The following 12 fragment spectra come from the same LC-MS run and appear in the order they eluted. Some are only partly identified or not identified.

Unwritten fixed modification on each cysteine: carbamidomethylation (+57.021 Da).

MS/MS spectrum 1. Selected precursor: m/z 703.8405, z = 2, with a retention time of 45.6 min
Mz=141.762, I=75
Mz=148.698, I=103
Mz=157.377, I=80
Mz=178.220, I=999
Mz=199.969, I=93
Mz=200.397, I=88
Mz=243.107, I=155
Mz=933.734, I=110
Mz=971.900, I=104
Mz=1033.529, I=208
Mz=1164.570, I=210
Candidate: NQMTVK[GG]EWEK
Probability correct: 45%
Also possible: NQMTVKEWEK[GG], probability 10%; other, probability 45%
Assigned peaks, taking the likeliest candidate: {"y_8": 1164.570, "y_7": 1033.529, "b_2": 243.107}

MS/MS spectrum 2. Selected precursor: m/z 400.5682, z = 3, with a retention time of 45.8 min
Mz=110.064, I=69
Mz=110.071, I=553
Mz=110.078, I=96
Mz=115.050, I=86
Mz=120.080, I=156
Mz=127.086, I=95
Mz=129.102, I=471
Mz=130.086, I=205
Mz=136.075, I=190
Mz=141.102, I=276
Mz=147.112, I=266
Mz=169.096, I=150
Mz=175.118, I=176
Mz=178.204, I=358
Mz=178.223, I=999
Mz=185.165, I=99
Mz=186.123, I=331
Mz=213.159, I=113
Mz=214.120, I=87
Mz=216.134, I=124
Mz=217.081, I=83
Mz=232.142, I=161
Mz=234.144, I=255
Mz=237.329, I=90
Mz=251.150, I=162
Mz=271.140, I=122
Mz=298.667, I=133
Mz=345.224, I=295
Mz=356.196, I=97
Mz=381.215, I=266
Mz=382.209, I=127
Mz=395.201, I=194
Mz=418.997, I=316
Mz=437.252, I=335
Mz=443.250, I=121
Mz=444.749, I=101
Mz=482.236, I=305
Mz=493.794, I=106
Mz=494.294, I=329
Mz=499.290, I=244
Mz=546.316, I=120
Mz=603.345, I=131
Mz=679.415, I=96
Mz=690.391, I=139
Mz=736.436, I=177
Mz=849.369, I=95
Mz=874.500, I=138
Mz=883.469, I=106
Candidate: NVIHK[GG]IFSK
Probability correct: 99%
Formula: C55H90N16O14
Assigned peaks: {"Imm-H": 110.071, "y_1-H2O": 129.102, "y_6 2+": 437.252, "a_2": 186.123, "y_4": 494.294, "y_3": 381.215, "y_1": 147.112, "y_2": 234.144, "y_1-NH3": 130.086, "y_5": 736.436, "Imm-F": 120.080, "y_2-H2O": 216.134, "y_7 2+": 493.794, "b_2": 214.120}

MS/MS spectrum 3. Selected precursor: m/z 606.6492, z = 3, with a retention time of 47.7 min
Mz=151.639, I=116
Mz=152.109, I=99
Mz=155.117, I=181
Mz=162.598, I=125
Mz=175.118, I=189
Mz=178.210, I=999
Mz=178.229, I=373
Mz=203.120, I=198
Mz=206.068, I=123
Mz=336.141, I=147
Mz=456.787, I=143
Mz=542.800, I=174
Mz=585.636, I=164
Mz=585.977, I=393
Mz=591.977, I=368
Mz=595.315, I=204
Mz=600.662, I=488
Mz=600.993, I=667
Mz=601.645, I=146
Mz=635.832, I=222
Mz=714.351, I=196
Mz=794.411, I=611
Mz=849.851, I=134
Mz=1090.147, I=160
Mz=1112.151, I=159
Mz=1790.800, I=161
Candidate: VMGFLADKK[GG]PEQGQR
Probability correct: 55%
Also possible: VMGFLADK[GG]KPEQGQR, probability 35%
Assigned peaks, taking the likeliest candidate: {"y_13 2+": 794.411, "y_10 2+": 635.832, "a_2": 203.120, "y_6": 714.351, "y_1": 175.118, "y_8 2+": 542.800}

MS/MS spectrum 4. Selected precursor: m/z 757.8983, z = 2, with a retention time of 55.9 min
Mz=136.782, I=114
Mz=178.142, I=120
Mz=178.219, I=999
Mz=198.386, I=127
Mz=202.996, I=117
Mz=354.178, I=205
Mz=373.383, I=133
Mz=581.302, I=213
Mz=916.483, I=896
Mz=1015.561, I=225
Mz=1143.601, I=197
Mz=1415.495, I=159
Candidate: EK[GG]QVPVDVVEMK
Probability correct: 90%
Formula: C65H111N17O22S
Assigned peaks: {"y_8": 916.483, "y_9": 1015.561, "b_4-H2O": 581.302, "b_2-H2O": 354.178, "y_10": 1143.601}

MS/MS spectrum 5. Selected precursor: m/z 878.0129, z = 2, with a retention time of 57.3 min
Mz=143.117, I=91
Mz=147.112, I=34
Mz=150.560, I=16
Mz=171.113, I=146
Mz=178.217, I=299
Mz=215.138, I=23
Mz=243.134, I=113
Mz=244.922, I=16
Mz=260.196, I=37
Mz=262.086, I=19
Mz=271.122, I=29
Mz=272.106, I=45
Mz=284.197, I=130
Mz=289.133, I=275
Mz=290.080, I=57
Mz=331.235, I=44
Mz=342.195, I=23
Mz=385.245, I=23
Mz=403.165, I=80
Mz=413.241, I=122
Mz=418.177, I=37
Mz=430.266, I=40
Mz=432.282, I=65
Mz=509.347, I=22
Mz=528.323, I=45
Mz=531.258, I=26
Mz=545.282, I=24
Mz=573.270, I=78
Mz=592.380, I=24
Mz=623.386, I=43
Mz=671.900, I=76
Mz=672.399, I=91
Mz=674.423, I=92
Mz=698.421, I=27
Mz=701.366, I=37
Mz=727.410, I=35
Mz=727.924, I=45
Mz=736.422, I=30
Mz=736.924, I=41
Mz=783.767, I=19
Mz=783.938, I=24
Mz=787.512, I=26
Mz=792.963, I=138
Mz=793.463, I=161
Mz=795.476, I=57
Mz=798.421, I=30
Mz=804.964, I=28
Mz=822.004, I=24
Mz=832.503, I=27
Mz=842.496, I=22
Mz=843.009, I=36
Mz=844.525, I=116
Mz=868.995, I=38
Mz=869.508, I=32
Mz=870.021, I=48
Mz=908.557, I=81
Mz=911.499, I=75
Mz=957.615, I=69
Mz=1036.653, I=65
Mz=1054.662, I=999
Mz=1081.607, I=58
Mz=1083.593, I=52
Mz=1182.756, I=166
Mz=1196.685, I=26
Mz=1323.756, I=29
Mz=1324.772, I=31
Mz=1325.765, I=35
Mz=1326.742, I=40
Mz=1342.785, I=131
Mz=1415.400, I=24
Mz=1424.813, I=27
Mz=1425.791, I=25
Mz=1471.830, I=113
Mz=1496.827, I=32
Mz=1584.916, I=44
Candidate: AVLECKPLGIK[GG]TALK
Probability correct: 99%
Formula: C78H139N21O22S
Assigned peaks: {"y_9": 1054.662, "int(CK)": 289.133, "y_10": 1182.756, "y_13 2+ isotope": 793.463, "b_2": 171.113, "y_13 2+": 792.963, "y_11": 1342.785, "b_3": 284.197, "b_4": 413.241, "y_7": 844.525, "int(LE)": 243.134, "y_12": 1471.830, "y_5": 674.423, "a_2": 143.117, "y_11 2+ isotope": 672.399, "int(LEC)": 403.165, "b_5": 573.270, "y_11 2+": 671.900, "b_8": 911.499, "y_8": 957.615, "y_9-H2O": 1036.653, "y_4": 432.282, "b_10": 1081.607, "int(EC)": 290.080, "y_3": 331.235, "y_13": 1584.916, "int(PLGIK[GG])": 623.386, "y_12 2+ isotope": 736.924, "y_2": 260.196, "b_6": 701.366, "int(ECK)": 418.177, "y_12-H2O 2+": 727.410, "y_11-NH3": 1325.765, "y_1": 147.112, "precursor-NH3 2+": 869.508, "y_11-H2O": 1324.772, "y_12 2+": 736.422, "b_7": 798.421, "b_11": 1323.756, "b_14 2+": 804.964, "b_12": 1424.813, "int(LECK)": 531.258, "y_6": 787.512, "int(LE-CO)": 215.138, "a_4": 385.245, "y_14 2+": 842.496, "int(EC-CO)": 262.086}

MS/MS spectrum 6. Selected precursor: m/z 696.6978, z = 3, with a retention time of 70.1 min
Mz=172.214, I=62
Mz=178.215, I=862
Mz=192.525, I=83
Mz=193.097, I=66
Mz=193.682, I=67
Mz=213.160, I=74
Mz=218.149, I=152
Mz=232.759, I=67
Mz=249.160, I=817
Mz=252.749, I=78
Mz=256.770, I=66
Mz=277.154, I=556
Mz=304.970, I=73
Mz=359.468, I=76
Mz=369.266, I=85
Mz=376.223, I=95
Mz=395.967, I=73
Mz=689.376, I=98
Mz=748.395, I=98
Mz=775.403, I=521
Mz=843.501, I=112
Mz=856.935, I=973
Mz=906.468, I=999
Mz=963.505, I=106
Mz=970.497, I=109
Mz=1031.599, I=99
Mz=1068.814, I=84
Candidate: YLVYGDEYK[GG]ALRDAVAK
Probability correct: 90%
Formula: C95H146N24O29
Assigned peaks: {"y_15 2+": 906.468, "y_14 2+": 856.935, "a_2": 249.160, "b_2": 277.154, "y_13 2+": 775.403, "y_2": 218.149, "y_8": 843.501, "y_11 2+": 689.376, "b_3": 376.223, "int(LV)": 213.160}

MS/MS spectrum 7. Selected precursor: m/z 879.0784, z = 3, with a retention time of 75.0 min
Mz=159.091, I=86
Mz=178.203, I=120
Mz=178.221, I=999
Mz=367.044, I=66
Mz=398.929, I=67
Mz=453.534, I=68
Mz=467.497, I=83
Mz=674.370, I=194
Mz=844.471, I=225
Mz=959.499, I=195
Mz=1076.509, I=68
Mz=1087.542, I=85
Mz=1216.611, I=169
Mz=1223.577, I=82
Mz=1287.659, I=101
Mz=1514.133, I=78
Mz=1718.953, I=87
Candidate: QEK[GG]M[Oxidation]ATVWDEAEQDGIGEEVLK
Probability correct: 90%
Formula: C111H175N29O43S
Assigned peaks: {"y_8": 844.471, "y_9": 959.499, "y_6": 674.370, "y_11": 1216.611, "y_12": 1287.659, "Imm-W": 159.091, "y_10": 1087.542}

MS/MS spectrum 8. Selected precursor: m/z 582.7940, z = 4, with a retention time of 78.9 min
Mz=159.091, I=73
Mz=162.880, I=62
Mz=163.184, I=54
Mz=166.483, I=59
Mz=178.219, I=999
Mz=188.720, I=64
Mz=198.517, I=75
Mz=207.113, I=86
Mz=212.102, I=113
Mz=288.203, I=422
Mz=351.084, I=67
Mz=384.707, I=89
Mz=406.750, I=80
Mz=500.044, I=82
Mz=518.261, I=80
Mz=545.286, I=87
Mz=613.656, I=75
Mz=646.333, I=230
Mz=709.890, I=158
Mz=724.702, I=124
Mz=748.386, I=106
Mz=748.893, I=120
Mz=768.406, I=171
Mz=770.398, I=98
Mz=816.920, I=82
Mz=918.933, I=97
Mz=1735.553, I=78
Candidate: GTAYVGFHGGLWQSVHIDDLR
Probability correct: 90%
Formula: C106H154N30O30
Assigned peaks: {"y_2": 288.203, "y_6": 768.406, "y_13 2+ isotope": 748.893, "b_3-H2O": 212.102, "y_13 2+": 748.386, "y_6 2+": 384.707, "y_14 2+": 816.920, "y_4": 518.261, "Imm-W": 159.091}

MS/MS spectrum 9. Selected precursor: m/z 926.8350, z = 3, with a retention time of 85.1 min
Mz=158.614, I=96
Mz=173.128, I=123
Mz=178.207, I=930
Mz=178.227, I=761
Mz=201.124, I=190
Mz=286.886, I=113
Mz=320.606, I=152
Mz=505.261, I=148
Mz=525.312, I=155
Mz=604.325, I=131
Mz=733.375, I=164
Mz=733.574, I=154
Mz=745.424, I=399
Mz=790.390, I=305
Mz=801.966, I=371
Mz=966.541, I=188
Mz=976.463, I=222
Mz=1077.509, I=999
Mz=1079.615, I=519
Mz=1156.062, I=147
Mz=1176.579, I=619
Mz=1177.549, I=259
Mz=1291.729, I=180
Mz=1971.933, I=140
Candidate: TVLSSHK[GG]VLPLEALVTDAGEVTEAGK
Probability correct: 90%
Formula: C121H204N32O42
Assigned peaks: {"y_11": 1077.509, "y_12": 1176.579, "b_9": 1079.615, "b_13 2+": 745.424, "b_14 2+": 801.966, "y_8": 790.390, "y_10": 976.463, "b_2": 201.124, "b_8": 966.541, "y_7": 733.375, "y_5": 505.261, "y_6": 604.325, "a_2": 173.128}

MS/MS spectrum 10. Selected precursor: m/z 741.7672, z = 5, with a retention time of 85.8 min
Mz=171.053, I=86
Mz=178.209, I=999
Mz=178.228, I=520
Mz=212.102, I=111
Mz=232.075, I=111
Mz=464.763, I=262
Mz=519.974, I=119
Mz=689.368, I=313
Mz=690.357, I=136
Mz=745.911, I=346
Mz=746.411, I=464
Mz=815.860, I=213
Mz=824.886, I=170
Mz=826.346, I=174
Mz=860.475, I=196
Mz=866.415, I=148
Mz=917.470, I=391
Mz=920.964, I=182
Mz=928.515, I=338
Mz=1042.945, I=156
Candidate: ACVVHGSDLKDMTSEQLDDILK[GG]YHTEIVFAR
Probability correct: 60%
Also possible: other, probability 40%
Assigned peaks: {"y_11 2+ isotope": 746.411, "y_14 2+": 917.470, "y_11 2+": 745.911, "y_10 2+": 689.368, "b_15 2+": 815.860, "b_8": 826.346, "b_19-NH3 2+": 1042.945, "b_2": 232.075}

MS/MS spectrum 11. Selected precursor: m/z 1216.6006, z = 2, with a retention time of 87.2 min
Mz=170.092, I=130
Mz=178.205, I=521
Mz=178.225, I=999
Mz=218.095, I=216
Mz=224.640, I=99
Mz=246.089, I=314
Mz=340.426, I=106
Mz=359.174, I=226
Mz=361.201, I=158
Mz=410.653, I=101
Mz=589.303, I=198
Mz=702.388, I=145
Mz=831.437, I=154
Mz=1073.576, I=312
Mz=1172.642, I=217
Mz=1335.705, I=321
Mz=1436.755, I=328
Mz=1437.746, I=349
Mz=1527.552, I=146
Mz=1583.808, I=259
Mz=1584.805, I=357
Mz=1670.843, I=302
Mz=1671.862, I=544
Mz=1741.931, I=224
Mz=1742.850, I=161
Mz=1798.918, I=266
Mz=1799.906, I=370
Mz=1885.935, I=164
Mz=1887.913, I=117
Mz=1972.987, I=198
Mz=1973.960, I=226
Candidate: NMLTSSGASFTYVK[GG]EIEVWR
Probability correct: 99%
Formula: C108H166N28O34S
Assigned peaks: {"y_11 isotope": 1584.805, "y_10": 1436.755, "y_9": 1335.705, "b_2": 246.089, "y_7": 1073.576, "y_12": 1670.843, "y_14": 1798.918, "y_11": 1583.808, "b_3": 359.174, "y_8": 1172.642, "a_2": 218.095, "y_4": 589.303, "y_16": 1972.987, "y_15": 1885.935, "y_2": 361.201, "y_6": 831.437, "y_5": 702.388}

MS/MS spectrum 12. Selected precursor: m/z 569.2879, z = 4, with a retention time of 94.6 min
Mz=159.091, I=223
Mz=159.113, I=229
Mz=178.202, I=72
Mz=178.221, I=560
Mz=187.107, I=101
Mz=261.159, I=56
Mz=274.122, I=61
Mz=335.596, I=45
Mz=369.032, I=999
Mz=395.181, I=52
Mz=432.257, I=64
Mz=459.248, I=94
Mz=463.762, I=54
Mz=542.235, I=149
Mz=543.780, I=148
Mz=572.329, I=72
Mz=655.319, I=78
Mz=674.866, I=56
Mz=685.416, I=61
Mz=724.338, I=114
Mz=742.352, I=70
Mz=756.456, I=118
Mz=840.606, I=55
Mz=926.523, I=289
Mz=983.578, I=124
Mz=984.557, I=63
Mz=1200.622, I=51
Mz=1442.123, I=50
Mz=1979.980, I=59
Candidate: HFQEISWFLCPFHLSVAR
Probability correct: 90%
Formula: C108H152N28O25S
Assigned peaks: {"y_8": 926.523, "Imm-W": 159.091, "b_4": 542.235, "y_9 2+": 543.780, "b_6-H2O": 724.338, "b_5": 655.319, "b_6": 742.352, "y_4": 432.257, "y_8 2+": 463.762, "b_3-H2O": 395.181}
Likely also present: SVVSYWNLALIFHR (3+, m/z 568.98): b_2 187.107, y_3 459.248, y_4 572.329, y_5 685.416, y_6 756.456, y_8 983.578

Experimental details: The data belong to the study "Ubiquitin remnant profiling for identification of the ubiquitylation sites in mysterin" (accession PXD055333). The analysed material came from Homo sapiens. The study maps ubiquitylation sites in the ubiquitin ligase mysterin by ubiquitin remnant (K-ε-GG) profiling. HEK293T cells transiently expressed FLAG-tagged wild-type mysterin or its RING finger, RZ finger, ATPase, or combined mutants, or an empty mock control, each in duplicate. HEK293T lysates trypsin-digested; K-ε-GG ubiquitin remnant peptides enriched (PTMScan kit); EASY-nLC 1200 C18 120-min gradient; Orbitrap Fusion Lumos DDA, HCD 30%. Sample details: strain: HEK293T; material: cells; genotype: mysterin RING finger and RZ finger mutant (H4014N/H4509A) overexpression; extract: K-ε-GG ubiquitin remnant peptide enrichment. Proteins were cut into peptides with trypsin. Acquisition details: instrument Orbitrap Fusion Lumos, fragmentation HCD.